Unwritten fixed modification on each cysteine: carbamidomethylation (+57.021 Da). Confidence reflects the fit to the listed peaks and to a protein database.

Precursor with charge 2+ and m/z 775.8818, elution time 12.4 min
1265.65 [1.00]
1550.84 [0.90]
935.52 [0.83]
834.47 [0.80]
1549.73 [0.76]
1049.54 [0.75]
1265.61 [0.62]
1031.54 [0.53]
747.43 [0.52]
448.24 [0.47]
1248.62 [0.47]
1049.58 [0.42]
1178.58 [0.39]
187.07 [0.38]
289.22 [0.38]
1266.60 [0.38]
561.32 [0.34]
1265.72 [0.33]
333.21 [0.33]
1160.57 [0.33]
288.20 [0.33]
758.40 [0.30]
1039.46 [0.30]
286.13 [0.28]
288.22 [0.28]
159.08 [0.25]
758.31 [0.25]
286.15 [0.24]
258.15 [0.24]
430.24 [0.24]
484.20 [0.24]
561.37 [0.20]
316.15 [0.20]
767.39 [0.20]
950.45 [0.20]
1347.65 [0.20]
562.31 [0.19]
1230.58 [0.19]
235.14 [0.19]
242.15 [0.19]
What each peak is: {"y3 +SVK": 333.21, "y4 +D": 448.24, "y5 +L": 561.32, "y7 +SV": 747.43, "y8 +S": 834.47, "y9 +T": 935.52, "y10 +N": 1049.54, "y11 +E": 1178.58, "y12 +S": 1265.61, "b2 +DA": 187.07, "b3 +V": 286.13, "y4-H2O": 430.24, "y10-H2O": 1031.54, "y11-H2O": 1160.57, "y13-NH3": 1347.65, "b5-H2O": 484.20, "a3": 258.15}
Top candidate: DAVSENTSSVLDSVK
Conf.: 0.99
Alternative assignments: n/a
Monoisotopic mass: 1549.7471 Da
Error: +1.2 ppm
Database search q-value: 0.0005
Measured neutral mass: 1549.749 Da
Order taken from the database: D1-A2, S9-V10, S13-K15

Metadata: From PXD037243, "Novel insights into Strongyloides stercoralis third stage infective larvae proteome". The origin of the sample is Strongyloides stercoralis. The sample: material: infective third-stage larvae (iL3); time: 3 days agar plate culture; extract: RapiGest SF in TEAB lysate, tryptic digest. Proteolysis was carried out with trypsin. The spectra were recorded on TripleTOF 5600.